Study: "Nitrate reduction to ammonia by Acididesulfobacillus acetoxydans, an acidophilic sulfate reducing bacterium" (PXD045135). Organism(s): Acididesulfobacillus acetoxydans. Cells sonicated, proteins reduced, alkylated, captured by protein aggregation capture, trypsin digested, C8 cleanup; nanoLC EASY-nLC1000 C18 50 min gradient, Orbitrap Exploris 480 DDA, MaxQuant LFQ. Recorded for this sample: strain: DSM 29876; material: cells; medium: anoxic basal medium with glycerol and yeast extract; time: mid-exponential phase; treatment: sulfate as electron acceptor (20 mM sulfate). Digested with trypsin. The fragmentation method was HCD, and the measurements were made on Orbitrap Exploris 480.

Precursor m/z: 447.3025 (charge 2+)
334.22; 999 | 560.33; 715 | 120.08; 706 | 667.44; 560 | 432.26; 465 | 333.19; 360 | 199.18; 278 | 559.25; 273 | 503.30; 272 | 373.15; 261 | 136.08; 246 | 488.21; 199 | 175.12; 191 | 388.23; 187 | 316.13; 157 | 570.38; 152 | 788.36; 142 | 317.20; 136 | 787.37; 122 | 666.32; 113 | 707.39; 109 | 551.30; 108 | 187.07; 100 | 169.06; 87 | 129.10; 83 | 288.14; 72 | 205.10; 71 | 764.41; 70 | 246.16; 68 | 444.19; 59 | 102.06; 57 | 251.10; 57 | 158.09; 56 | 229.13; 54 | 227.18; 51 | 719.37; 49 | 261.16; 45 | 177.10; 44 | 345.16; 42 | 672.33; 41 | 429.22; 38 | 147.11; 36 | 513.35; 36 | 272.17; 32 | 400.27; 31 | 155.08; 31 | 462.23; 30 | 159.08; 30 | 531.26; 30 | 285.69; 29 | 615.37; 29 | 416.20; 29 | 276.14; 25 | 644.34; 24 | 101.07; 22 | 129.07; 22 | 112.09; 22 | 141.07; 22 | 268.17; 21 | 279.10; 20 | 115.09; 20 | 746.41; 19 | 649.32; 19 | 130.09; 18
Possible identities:
- LIPGLKPR (0.98)
PTMs: none
Elemental formula: C42H76N12O9
Calculated monoisotopic mass: 892.5858 Da
Explained intensity: 29%
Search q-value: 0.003
Taxon: Acididesulfobacillus acetoxydans
Observed mass: 892.590 Da
What each peak is: 112.09 (imm(R-NH3)), 158.09 (y1-NH3), 175.12 (y1), 199.18 (a2), 227.18 (b2), 268.17 (internal-IPG), 272.17 (y2), 285.69 (y5 2+), 334.22 (y6 2+), 400.27 (y3), 570.38 (y5), 667.44 (y6)
Likely interfering peptide: SREDAIDYAAAR, charge 3, m/z 446.55; its peaks: 246.16 (y2), 317.20 (y3), 388.23 (y4), 488.21 (b4), 551.30 (y5), 559.25 (b5), 666.32 (y6), 787.37 (b7)